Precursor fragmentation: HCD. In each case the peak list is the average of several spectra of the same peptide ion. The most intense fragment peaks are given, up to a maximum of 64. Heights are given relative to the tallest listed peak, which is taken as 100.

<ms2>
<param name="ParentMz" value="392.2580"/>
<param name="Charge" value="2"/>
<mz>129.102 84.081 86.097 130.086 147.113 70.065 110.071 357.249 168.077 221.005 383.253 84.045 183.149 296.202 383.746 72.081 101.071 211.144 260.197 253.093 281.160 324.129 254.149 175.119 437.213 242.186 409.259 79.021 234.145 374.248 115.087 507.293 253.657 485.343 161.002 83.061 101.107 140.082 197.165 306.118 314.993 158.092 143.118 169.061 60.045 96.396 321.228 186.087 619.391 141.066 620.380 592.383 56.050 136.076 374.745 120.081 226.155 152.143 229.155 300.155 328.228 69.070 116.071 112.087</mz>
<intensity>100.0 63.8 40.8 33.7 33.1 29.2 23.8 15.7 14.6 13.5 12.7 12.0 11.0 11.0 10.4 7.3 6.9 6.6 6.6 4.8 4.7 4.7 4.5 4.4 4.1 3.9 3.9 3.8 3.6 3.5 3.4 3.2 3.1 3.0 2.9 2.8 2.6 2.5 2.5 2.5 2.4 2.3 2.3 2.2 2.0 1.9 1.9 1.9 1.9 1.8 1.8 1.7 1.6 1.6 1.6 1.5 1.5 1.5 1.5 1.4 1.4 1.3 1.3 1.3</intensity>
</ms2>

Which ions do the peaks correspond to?
ion	m/z
y1	147.113
y2	260.197
y3	357.249
y4	485.343
y6^2+	328.228
b2	186.087
y1-H2O	129.102
y1-NH3	130.086
y2-H2O	242.186
b2-H2O	168.077
b2-NH3	169.061
b3-H2O	281.160
b4-H2O	409.259
b5-NH3	507.293
b5-H2O^2+	253.657
b5-NH3^2+	254.149
b6-H2O	619.391
b6-NH3	620.380
a1	101.071
a2	158.092
precursor-H2O^2+	383.253
precursor-NH3^2+	383.746
PL-CO internal	183.149
PL internal	211.144
KP internal	226.155
Imm-P	70.065
Imm-Q-NH3	84.045
Imm-K-NH3	84.081
Imm-L/I	86.097
Imm-K	101.107

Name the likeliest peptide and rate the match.
QGIKPLK, 99%

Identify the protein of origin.
DNA polymerase I (polA, P00582), residues 594 to 600.

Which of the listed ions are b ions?
b2.